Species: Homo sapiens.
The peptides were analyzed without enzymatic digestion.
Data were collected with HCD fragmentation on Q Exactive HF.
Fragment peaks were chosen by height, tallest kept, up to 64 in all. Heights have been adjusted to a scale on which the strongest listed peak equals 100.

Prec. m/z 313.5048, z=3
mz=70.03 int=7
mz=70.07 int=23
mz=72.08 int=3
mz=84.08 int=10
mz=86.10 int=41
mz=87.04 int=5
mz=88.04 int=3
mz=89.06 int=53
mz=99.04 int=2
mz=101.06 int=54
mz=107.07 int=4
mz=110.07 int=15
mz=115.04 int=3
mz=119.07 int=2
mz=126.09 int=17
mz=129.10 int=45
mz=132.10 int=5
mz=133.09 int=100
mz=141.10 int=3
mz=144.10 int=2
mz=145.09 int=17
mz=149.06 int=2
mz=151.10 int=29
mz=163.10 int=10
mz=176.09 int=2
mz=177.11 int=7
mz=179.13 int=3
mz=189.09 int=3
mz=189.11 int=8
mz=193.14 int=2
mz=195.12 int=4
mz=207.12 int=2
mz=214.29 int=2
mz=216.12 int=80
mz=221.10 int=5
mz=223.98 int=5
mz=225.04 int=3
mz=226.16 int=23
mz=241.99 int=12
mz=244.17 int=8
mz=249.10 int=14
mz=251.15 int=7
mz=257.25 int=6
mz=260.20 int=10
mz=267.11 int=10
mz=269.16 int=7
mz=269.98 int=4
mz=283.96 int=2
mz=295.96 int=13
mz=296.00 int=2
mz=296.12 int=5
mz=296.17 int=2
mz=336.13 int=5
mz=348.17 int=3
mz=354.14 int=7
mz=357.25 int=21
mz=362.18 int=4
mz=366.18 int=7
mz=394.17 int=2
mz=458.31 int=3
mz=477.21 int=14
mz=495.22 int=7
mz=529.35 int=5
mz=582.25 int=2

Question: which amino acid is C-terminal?
L/I (leucine or isoleucine).

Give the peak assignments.
132.10 [y1 +L] | 260.20 [y2 +K] | 357.25 [y3 +P] | 179.13 [y3++] | 354.14 [b3 +SEH] | 582.25 [b5 +LD] | 336.13 [b3-H2O] | 189.09 [a2] | 70.07 [immonium P] | 84.08 [immonium K-NH3] | 86.10 [immonium L/I] | 88.04 [immonium D] | 110.07 [immonium H]

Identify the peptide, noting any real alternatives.
- SEHLDPKL | 0.95

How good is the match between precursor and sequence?
We calculate m/z 313.5029, so the error is +6.0 ppm.